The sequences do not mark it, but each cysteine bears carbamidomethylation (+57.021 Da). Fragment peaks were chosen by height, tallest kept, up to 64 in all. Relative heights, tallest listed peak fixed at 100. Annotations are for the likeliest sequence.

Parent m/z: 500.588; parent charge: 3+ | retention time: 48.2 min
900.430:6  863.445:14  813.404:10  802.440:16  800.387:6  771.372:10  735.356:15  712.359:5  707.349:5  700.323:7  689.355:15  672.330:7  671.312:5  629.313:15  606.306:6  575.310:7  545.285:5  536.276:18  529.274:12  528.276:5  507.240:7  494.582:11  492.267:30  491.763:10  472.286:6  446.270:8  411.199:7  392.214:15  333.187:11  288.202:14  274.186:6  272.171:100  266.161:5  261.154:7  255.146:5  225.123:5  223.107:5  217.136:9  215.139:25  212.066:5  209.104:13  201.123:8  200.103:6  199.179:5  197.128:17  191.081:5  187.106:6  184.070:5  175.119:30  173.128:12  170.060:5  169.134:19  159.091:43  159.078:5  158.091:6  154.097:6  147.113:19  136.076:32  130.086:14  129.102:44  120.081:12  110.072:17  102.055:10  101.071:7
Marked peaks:
mz,ion
147.113,y1 +K
392.214,y4 +SGT
507.240,y5 +D
606.306,y6 +V
735.356,y7 +E
863.445,y8 +K
536.276,y10^2 +AH
629.313,y11^2 +W
129.102,y1-18
130.086,y1-17
225.123,b2-18
411.199,b3-18
102.055,a1
215.139,a2
494.582,parent-18^3
110.072,immonium H
159.091,immonium W
Sequence: ELWAHKEVDSGTK, firm
Modifications: none
Molecular formula: C66H102N18O22
Calculated monoisotopic mass: 1498.7416 Da
Intensity explained: 35%
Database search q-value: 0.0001
Source protein: LIM domain-containing protein 2 (Limd2, Q8BGB5)
Protein's organism: Mus musculus

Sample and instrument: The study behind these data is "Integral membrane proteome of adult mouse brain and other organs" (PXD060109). Source species: Mus musculus. Experimental condition: genotype: wild type; material: spleen; extract: integral membrane fraction (carbonate-extracted); time: adult. Peptides were generated by digestion with trypsin.